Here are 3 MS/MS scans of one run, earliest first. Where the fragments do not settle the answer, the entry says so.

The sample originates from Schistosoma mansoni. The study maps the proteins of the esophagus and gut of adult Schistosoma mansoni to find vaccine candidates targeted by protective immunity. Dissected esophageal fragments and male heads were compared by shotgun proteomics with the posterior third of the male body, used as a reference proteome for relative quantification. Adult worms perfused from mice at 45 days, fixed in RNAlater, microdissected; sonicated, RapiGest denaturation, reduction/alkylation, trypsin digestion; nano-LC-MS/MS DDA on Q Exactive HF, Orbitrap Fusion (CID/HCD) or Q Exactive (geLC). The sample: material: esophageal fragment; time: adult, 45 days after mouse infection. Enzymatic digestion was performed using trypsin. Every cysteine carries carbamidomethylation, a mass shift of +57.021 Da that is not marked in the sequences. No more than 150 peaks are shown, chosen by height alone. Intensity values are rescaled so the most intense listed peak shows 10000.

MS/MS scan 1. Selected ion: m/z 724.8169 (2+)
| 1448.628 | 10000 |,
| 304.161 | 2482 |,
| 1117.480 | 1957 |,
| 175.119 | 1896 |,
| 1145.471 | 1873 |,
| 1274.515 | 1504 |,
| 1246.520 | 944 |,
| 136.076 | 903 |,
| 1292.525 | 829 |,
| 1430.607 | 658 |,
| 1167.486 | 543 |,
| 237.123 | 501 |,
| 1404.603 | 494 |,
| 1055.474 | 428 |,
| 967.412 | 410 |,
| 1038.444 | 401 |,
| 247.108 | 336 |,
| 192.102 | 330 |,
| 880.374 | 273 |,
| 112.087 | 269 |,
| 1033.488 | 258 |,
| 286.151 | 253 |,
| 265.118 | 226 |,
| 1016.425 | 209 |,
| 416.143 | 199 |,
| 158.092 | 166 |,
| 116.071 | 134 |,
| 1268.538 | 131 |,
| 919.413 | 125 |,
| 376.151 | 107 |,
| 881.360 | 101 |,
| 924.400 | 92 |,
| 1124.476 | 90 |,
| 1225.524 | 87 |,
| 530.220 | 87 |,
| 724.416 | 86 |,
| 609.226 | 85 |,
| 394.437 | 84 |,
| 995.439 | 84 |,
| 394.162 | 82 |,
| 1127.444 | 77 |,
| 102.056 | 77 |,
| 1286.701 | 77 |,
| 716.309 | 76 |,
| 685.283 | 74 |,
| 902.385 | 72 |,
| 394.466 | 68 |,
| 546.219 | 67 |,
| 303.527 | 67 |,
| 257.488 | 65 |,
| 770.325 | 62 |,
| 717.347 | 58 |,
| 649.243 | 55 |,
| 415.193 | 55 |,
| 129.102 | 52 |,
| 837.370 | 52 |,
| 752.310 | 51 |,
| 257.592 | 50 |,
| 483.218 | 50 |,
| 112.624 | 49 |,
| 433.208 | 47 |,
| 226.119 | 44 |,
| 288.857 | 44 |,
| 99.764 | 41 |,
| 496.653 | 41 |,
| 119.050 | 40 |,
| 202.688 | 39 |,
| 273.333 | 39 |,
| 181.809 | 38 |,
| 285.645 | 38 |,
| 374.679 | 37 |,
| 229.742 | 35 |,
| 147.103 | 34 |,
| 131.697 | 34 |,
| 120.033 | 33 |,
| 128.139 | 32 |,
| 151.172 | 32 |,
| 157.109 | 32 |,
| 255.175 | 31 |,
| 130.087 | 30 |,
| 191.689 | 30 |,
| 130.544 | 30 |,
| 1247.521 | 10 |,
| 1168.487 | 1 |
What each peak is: y1 +R at 175.119, y2 +E at 304.161, b11 at 1145.471, b12 +E at 1274.515, y1-H2O at 157.109, y1-NH3 at 158.092, y2-H2O at 286.151, b11-H2O at 1127.444, a11 at 1117.480, a12 at 1246.520, precursor-NH3(2+) at 716.309, precursor at 1448.628, immonium E at 102.056, immonium R-NH3 at 112.087, a12 isotope at 1247.521
Interpretation: THNEETASTSSER
How sure: toss-up

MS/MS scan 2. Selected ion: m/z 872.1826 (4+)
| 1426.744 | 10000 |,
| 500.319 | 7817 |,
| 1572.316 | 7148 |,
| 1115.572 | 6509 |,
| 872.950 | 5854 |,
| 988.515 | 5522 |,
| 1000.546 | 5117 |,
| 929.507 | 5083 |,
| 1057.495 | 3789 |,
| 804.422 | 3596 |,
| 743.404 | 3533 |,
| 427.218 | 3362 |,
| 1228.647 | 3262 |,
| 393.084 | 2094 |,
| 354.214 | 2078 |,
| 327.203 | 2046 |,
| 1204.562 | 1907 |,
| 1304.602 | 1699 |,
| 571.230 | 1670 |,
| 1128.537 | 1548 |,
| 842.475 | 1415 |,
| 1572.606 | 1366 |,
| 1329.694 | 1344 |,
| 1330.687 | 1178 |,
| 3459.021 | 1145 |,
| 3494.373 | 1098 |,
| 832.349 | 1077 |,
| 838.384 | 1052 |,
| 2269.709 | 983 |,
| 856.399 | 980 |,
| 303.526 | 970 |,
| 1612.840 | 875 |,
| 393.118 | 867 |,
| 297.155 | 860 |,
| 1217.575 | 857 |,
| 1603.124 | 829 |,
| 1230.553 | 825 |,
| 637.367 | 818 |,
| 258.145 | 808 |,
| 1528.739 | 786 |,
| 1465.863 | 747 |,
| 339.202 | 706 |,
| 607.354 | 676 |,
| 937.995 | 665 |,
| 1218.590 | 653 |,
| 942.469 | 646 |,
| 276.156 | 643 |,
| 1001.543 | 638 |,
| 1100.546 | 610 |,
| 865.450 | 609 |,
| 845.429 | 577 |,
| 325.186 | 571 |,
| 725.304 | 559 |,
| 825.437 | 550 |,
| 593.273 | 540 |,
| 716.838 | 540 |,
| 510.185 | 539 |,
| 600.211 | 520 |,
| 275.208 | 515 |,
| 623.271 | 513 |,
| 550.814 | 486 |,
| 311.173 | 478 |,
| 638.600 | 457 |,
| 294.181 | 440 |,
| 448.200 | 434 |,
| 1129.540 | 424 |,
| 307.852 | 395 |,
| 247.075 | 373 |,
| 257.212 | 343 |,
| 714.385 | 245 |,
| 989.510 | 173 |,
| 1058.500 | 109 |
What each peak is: y2 +KK at 275.208, y4 +PQ at 500.319, y6 +NE at 743.404, y7 +V at 842.475, y8 +S at 929.507, y9 +A at 1000.546, y10 +D at 1115.572, y11 +L at 1228.647, y12 +T at 1329.694, y13 +P at 1426.744, b10 at 856.399, y7-NH3 at 825.437, b4-H2O at 297.155, b7-H2O at 571.230, b10-H2O at 838.384, int MD at 247.075, int ASV at 258.145, int PNV at 311.173, int GPVA at 325.186, int PQK at 354.214, int PTLD at 427.218, int PKPNVT at 637.367, y9 isotope at 1001.543, y12 isotope at 1330.687
Interpretation: LGGSGCGPVAPKPNVTSSMDFPTLDASVNEPQKK
How sure: very likely
Mods: only the fixed ones; Monoisotopic mass: 3484.6967 Da; Bonds covered: 11 of 33; Protein: BAT2_N domain-containing protein (A0A3Q0KCD9); Protein's organism: Schistosoma mansoni

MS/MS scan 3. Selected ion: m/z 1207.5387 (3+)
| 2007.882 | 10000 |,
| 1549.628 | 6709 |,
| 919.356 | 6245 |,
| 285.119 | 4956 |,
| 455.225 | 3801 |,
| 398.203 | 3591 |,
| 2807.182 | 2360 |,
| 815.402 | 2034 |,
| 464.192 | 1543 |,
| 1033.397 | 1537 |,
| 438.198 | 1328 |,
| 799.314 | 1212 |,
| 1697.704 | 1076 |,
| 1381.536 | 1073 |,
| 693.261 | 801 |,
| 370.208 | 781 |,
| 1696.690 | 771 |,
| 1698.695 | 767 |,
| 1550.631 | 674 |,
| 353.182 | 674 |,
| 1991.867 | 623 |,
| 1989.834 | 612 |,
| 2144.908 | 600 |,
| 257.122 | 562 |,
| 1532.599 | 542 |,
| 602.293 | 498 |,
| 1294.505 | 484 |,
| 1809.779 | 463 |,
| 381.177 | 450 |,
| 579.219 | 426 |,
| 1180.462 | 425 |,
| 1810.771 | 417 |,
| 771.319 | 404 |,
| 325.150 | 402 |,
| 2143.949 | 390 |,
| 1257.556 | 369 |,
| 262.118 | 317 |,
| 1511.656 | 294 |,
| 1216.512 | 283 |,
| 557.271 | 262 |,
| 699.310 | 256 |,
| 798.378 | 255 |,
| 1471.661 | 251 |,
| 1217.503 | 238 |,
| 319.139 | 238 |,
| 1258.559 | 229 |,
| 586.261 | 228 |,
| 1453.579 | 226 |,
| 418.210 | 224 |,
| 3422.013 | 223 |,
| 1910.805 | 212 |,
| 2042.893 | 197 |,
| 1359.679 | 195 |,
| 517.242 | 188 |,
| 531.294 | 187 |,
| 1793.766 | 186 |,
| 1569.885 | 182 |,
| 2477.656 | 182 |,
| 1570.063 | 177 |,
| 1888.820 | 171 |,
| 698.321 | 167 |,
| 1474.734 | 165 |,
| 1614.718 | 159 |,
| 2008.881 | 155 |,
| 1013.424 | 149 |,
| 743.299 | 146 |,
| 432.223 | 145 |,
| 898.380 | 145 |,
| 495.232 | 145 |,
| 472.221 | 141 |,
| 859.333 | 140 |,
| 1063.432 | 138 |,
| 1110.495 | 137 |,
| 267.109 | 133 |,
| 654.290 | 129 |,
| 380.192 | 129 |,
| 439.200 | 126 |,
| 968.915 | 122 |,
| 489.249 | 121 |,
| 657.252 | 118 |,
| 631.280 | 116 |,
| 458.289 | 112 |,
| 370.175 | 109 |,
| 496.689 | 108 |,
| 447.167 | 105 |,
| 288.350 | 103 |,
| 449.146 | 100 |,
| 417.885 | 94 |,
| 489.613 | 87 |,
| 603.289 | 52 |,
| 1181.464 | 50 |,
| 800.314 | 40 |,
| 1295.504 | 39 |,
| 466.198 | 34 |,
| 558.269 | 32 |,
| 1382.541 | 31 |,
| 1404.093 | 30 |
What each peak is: y3 +CER at 464.192, y4 +D at 579.219, y5 +N at 693.261, y7 +PE at 919.356, y8 +N at 1033.397, y9 +F at 1180.462, y10 +N at 1294.505, y11 +S at 1381.536, y13 +PA at 1549.628, y14 +F at 1696.690, y15 +L at 1809.779, y16 +T at 1910.805, y17 +P at 2007.882, b3 +[Acetyl]-AGN at 285.119, b4 +L at 398.203, b5 +G at 455.225, b6 +F at 602.293, b8 +NV at 815.402, y3-NH3 at 447.167, y13-NH3 at 1532.599, b3-H2O at 267.109, b4-H2O at 380.192, b4-NH3 at 381.177, b5-NH3 at 438.198, b7-H2O at 698.321, b7-NH3 at 699.310, b8-NH3 at 798.378, a3 at 257.122, a4 at 370.208, int FN at 262.118, int GFN at 319.139, int GFNV at 418.210, int NLGF at 432.223, int PASNF at 517.242, int PASNFN at 631.280, b5-NH3 isotope at 439.200, y9 isotope at 1181.464, y10 isotope at 1295.504, y11 isotope at 1382.541, y13 isotope at 1550.631, y14 isotope at 1697.704, y14 2nd isotope at 1698.695, y15 isotope at 1810.771, y17 isotope at 2008.881
Interpretation: [Acetyl]-AGNLGFNVGSCGSNVHPTLFPASNFNPENDCER
How sure: near certain
Mods: acetylation on the N-terminus; Monoisotopic mass: 3619.5845 Da; Bonds covered: 18 of 32; Protein: Annexin (G4VI62); Protein's organism: Schistosoma mansoni